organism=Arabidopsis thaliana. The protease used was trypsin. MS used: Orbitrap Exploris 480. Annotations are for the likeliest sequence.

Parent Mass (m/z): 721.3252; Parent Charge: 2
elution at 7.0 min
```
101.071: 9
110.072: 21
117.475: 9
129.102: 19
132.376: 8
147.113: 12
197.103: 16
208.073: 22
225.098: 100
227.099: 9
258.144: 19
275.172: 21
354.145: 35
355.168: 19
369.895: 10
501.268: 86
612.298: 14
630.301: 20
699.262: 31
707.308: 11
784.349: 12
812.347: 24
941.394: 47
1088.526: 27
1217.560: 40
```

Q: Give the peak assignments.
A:
- 101.071: Q immonium
- 110.072: H immonium
- 129.102: y_1-H2O
- 147.113: y_1
- 197.103: a_2
- 225.098: b_2
- 258.144: y_2-NH3
- 275.172: y_2
- 354.145: b_3
- 501.268: y_4
- 612.298: y_5-H2O
- 630.301: y_5
- 699.262: b_6
- 784.349: a_7
- 812.347: b_7
- 941.394: b_8
- 1088.526: y_9
- 1217.560: y_10

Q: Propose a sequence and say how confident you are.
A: SHEDTEIEPEQK (confidence 99%)

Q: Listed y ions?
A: y1, y2, y4, y5, y9 and y10.